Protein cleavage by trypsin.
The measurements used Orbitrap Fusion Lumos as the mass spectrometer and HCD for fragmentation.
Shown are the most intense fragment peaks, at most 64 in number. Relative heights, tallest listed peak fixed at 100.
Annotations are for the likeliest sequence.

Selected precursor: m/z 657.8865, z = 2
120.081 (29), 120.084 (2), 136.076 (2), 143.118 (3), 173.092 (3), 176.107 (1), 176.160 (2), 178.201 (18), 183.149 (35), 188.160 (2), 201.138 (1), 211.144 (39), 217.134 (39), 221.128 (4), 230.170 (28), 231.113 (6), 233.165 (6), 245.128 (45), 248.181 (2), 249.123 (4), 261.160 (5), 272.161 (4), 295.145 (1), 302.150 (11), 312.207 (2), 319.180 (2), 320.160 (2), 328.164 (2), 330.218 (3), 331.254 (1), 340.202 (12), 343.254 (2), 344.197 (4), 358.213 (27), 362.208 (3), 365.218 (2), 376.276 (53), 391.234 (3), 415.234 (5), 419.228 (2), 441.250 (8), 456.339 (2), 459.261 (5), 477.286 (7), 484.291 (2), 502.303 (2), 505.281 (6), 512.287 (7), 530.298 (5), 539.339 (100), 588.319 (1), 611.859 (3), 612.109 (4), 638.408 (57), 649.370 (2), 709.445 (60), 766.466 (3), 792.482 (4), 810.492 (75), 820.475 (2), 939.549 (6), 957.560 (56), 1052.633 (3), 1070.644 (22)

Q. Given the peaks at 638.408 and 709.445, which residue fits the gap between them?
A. The spacing of 71.037 matches alanine (A), whose residue mass is 71.037.

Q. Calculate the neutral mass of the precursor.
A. 1313.758 Da, obtained as 2 × (m/z − 1.00728).

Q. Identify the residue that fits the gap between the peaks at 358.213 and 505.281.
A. Peak-to-peak difference 147.068; matches phenylalanine (F), residue mass 147.068.

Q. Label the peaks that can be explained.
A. 376.276 y1, 539.339 y2, 638.408 y3, 709.445 y4, 810.492 y5, 957.560 y6, 1070.644 y7, 245.128 b2, 358.213 b3, 505.281 b4, 792.482 y5-H2O, 939.549 y6-H2O, 1052.633 y7-H2O, 340.202 b3-H2O, 588.319 b5-H2O, 217.134 a2, 330.218 a3, 477.286 a4, 649.370 precursor-NH3++, 173.092 int TA, 183.149 int PL-CO, 211.144 int PL, 221.128 int FT-CO, 231.113 int FT-H2O, 233.165 int LF-CO, 249.123 int FT, 261.160 int LF, 272.161 int TAV, 302.150 int FTA-H2O, 320.160 int FTA, 344.197 int LFT-H2O, 362.208 int LFT, 419.228 int FTAV, 459.261 int PLFT, 530.298 int PLFTA, 120.081 immonium F, 136.076 immonium Y, 230.170 cleaved tag

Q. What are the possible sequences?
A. FPLFTAVYK[TMT6plex] - almost certain

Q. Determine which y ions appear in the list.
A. y1, y2, y3, y4, y5, y6 and y7.